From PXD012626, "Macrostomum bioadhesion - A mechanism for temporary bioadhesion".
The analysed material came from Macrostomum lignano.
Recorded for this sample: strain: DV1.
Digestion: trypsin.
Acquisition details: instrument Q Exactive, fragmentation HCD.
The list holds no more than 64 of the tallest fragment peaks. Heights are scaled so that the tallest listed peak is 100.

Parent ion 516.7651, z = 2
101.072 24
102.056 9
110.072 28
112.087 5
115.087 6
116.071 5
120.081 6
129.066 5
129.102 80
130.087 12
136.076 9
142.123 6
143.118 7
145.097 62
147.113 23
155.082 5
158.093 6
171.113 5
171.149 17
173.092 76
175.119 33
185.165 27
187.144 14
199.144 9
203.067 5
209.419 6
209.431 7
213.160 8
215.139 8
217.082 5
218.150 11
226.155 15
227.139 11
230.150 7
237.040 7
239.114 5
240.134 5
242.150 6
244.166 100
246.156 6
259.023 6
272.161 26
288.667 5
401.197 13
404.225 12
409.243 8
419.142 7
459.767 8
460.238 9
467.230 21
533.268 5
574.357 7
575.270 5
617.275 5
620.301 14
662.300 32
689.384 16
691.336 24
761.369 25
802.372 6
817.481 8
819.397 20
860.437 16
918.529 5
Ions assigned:
129.102	y1-H2O
130.087	y1-NH3
143.118	internal AV-CO
145.097	a2
147.113	y1
155.082	b2-H2O
171.113	internal AV
171.149	internal VV-CO
173.092	b2
199.144	internal VV
203.067	internal SD
217.082	internal DT
226.155	y2-H2O
227.139	y2-NH3
244.166	y2
272.161	b3
419.142	internal SDTD
460.238	y4
575.270	y5
662.300	y6
761.369	y7
860.437	y8
Rank 1: TAVVSDTDPK
Confidence in the match: 99%
Other candidates: -
PTMs: none; Elemental formula: C43H73N11O18; Precursor error: +2.1 ppm; Share of listed intensity explained: 55%; Neutral mass: 1031.516 Da; Stretches of unproven order: T1-A2, T7-D8
Probably mixed in: ITKDGVTVAK/2 at m/z 516.31, with b2 215.139, y2 218.150, y6 574.357, y7 689.384, y8 817.481, y9 918.529